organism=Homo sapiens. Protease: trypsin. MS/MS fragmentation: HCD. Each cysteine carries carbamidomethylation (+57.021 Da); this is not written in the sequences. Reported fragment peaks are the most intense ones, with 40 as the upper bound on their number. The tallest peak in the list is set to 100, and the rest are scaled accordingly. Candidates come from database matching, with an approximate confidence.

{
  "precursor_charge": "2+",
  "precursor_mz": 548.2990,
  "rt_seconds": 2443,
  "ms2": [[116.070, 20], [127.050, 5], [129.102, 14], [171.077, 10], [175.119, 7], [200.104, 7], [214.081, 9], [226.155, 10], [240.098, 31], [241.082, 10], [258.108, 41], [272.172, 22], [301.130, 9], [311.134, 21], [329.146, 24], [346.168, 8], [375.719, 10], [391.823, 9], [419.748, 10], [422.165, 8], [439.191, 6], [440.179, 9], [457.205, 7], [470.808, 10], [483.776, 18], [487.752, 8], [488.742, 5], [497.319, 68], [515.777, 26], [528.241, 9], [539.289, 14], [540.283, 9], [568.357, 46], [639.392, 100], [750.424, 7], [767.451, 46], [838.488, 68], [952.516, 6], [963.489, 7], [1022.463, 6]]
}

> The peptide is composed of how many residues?
The peptide has 10 residues.

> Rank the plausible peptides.
- (+42.01)-TNAQAAPKPR: 99%

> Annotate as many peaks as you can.
a1 at 116.070, y1 at 175.119, internal AQ at 200.104, internal PK at 226.155, b2-H2O at 240.098, b2-NH3 at 241.082, b2 at 258.108, y2 at 272.172, b3-H2O at 311.134, b3 at 329.146, y7-NH3^2 at 375.719, y8^2 at 419.748, b4-H2O at 439.191, b4-NH3 at 440.179, b4 at 457.205, y4 at 497.319, b5 at 528.241, precursor-H2O^2 at 539.289, y5 at 568.357, y6 at 639.392, y7-NH3 at 750.424, y7 at 767.451, y8 at 838.488

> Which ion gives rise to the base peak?
m/z 639.392 is labelled y6, which refers to the last 6 residues (AAPKPR), charge 1+.

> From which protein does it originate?
Microtubule-associated protein 1S (MAP1S, Q66K74), residues 554 to 563.